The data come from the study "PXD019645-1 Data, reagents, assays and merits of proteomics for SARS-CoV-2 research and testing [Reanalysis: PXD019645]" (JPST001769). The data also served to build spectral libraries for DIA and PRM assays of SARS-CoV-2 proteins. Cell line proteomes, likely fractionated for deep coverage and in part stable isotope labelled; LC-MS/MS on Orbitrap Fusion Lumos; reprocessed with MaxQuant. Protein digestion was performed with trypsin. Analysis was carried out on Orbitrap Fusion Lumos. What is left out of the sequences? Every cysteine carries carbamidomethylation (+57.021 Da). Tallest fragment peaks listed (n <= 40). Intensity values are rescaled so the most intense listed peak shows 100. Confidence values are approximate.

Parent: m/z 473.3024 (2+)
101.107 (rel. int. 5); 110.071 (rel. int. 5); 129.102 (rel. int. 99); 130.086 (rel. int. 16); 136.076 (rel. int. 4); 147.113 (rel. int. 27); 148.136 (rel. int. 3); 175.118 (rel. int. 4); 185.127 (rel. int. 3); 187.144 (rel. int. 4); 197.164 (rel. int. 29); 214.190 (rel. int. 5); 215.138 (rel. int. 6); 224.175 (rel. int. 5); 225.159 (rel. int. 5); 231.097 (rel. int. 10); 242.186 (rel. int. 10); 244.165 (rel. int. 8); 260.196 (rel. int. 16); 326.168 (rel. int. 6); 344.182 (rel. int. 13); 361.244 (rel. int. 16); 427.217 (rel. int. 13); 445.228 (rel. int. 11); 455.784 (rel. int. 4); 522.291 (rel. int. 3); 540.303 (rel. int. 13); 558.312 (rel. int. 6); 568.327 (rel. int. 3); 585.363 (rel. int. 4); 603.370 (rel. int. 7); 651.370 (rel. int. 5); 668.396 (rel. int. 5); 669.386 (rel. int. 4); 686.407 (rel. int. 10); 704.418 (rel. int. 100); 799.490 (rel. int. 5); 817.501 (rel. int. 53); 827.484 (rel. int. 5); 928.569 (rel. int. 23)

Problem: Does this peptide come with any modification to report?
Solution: No, there is none to report.

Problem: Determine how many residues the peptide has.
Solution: Peptide length = 8 residues.

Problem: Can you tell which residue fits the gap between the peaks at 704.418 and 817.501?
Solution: A gap of 113.083 fits leucine or isoleucine (L/I), residue mass 113.084.

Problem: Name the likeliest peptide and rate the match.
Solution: KITELTLK (very high)

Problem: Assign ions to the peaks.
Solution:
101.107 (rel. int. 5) a1; 110.071 (rel. int. 5) ?; 129.102 (rel. int. 99) y1-H2O; 130.086 (rel. int. 16) y1-NH3; 136.076 (rel. int. 4) ?; 147.113 (rel. int. 27) y1; 148.136 (rel. int. 3) ?; 175.118 (rel. int. 4) ?; 185.127 (rel. int. 3) ?; 187.144 (rel. int. 4) IT-CO internal; 197.164 (rel. int. 29) ?; 214.190 (rel. int. 5) a2; 215.138 (rel. int. 6) IT internal; 224.175 (rel. int. 5) b2-H2O; 225.159 (rel. int. 5) b2-NH3; 231.097 (rel. int. 10) TE internal; 242.186 (rel. int. 10) b2; 244.165 (rel. int. 8) ?; 260.196 (rel. int. 16) y2; 326.168 (rel. int. 6) ITE-H2O internal; 344.182 (rel. int. 13) ITE internal; 361.244 (rel. int. 16) y3; 427.217 (rel. int. 13) ?; 445.228 (rel. int. 11) TELT internal; 455.784 (rel. int. 4) ?; 522.291 (rel. int. 3) ?; 540.303 (rel. int. 13) ?; 558.312 (rel. int. 6) ?; 568.327 (rel. int. 3) b5-NH3; 585.363 (rel. int. 4) b5; 603.370 (rel. int. 7) y5; 651.370 (rel. int. 5) ?; 668.396 (rel. int. 5) b6-H2O; 669.386 (rel. int. 4) b6-NH3; 686.407 (rel. int. 10) b6; 704.418 (rel. int. 100) y6; 799.490 (rel. int. 5) b7; 817.501 (rel. int. 53) y7; 827.484 (rel. int. 5) ?; 928.569 (rel. int. 23) ?